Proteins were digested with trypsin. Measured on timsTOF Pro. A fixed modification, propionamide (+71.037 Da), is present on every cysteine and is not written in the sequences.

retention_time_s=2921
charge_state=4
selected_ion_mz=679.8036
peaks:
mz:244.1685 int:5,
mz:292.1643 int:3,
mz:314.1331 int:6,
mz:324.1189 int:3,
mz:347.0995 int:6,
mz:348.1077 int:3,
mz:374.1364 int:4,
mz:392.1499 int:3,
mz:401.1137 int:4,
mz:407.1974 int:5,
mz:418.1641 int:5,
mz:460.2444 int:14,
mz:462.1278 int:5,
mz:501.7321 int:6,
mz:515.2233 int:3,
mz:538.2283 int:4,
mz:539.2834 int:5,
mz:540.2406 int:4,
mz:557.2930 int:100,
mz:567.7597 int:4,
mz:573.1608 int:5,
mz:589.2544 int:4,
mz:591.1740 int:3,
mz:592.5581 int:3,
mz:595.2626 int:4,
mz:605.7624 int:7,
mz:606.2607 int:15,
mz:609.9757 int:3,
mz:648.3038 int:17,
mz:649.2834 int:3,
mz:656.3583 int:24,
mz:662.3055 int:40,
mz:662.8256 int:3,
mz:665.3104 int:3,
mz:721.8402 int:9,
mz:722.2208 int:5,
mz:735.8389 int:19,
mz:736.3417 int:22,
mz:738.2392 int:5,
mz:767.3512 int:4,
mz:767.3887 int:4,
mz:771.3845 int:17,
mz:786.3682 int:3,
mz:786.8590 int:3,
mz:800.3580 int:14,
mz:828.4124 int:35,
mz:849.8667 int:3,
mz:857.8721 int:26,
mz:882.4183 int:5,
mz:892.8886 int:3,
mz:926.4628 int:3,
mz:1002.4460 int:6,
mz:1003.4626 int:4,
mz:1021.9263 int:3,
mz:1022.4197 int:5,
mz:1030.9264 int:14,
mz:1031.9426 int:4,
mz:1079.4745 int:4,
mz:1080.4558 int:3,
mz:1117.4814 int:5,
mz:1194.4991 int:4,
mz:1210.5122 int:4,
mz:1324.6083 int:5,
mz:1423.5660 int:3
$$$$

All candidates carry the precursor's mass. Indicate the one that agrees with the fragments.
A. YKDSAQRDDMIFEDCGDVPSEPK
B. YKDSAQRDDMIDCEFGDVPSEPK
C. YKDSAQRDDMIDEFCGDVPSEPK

It is A, YKDSAQRDDMIFEDCGDVPSEPK. In terms of matched b and y ions, the counts are 22 for A, 17 for B and 19 for C.

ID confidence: very high, 99%
Fragment assignments:
y2 244.1685
b2 292.1643
int. PSE 314.1331
int. DCG 347.0995
b3 407.1974
y4 460.2444
int. DCGD 462.1278
y9^2 501.7321
int. QRDD 515.2233
y5-H2O 539.2834
b9^2 540.2406
y5 557.2930
b10^2 605.7624
b16^3 649.2834
y6 656.3583
b11^2 662.3055
b12^2 735.8389
b12^2+i 736.3417
y7 771.3845
b13^2 800.3580
y8 828.4124
b14^2 857.8721
y9 1002.4460
b17-H2O^2 1021.9263
b17-NH3^2 1022.4197
b17^2 1030.9264
b9 1079.4745
b18^2 1080.4558
y10 1117.4814
b10 1210.5122